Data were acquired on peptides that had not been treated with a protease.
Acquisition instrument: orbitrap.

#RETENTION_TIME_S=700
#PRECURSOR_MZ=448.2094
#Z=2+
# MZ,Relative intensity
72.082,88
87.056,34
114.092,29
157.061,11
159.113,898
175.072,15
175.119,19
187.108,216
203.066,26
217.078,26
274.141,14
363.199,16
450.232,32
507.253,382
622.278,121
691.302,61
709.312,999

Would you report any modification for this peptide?
No, there is none to report.

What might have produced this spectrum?
1) SVSDGSTSR (99%)

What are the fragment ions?
72.082 (immonium V); 159.113 (a2); 175.072 (internal SD-CO); 175.119 (y1); 187.108 (b2); 203.066 (internal SD); 274.141 (b3); 363.199 (y3); 450.232 (y4); 507.253 (y5); 622.278 (y6); 691.302 (y7-H2O); 709.312 (y7)